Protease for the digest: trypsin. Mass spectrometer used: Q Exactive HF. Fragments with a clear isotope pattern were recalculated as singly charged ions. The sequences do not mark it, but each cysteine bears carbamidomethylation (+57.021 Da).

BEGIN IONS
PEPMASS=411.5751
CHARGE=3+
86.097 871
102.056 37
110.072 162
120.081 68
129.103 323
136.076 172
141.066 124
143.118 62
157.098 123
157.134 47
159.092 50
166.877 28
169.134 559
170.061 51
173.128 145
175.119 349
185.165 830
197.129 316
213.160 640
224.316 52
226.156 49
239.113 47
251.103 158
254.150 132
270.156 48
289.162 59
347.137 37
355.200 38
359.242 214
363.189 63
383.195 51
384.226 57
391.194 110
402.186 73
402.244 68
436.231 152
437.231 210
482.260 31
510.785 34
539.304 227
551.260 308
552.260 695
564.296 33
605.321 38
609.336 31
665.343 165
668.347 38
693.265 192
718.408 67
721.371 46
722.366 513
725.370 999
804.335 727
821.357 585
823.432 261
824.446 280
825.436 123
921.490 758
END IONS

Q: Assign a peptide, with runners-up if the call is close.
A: VLVPVGEHINR (confidence 99%)

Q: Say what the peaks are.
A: imm L/I 86.097 | imm E 102.056 | imm H 110.072 | internal VG-CO 129.103 | internal VG 157.098 | internal VP-CO 169.134 | y1 175.119 | a2 185.165 | internal VP 197.129 | b2 213.160 | internal PVG 254.150 | y4 2+ 270.156 | y2 289.162 | y6 2+ 363.189 | internal PVGE 383.195 | y3 402.244 | y9 2+ 510.785 | y4 539.304 | y5 668.347 | y6 725.370 | y7 824.446 | y8 921.490

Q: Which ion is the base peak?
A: m/z 725.370 is identified as y6, representing the last 6 residues (GEHINR), charge 1+.